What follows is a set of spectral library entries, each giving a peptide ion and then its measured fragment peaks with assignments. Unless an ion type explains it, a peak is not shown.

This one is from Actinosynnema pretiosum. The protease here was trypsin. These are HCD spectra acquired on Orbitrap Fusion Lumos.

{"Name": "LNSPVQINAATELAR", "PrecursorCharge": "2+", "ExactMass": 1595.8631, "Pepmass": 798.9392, "masses": [1282.707, 1185.659, 1086.586, 1069.561, 1068.569, 958.529, 845.444, 828.416, 731.405, 660.368, 589.332, 359.240, 325.185, 284.160, 266.149, 242.150, 228.133, 214.154, 197.127, 185.092, 175.119, 169.133, 157.096], "heights": [277, 251, 812, 217, 105, 753, 999, 134, 261, 221, 190, 201, 448, 103, 236, 104, 314, 185, 196, 144, 445, 323, 109], "assignment": ["y12", "y11", "y10", "y10-NH3", "y10-H2O", "y9", "y8", "y8-NH3", "y7", "y6", "y5", "y3", "PVQ internal", "SPV internal", "SPV-H2O internal", "QI internal", "b2", "QI-CO internal", "PV internal", "SP internal", "y1", "PV-CO internal", "SP-CO internal"]}
Probability correct: 99%

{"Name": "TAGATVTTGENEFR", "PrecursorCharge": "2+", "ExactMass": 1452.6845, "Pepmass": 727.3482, "masses": [1281.599, 1153.538, 1052.496, 953.427, 852.380, 751.332, 565.270, 548.245, 384.187, 322.187, 305.159, 301.151, 283.140, 244.092, 230.113, 212.103, 201.123, 183.112, 175.119, 173.128, 173.092, 158.092, 155.081, 145.097, 129.065, 101.070], "heights": [166, 340, 324, 999, 398, 331, 248, 95, 149, 418, 143, 74, 123, 122, 878, 410, 132, 74, 255, 150, 419, 106, 83, 407, 82, 97], "assignment": ["y12", "y10", "y9", "y8", "y7", "y6", "y4", "y4-NH3", "b5-H2O", "y2", "y2-NH3", "b4", "b4-H2O", "EN internal", "b3", "b3-H2O", "TV internal", "TV-H2O internal", "y1", "TV-CO internal", "b2", "y1-NH3", "b2-H2O", "a2", "AG internal", "AG-CO internal"]}
Probability correct: 99%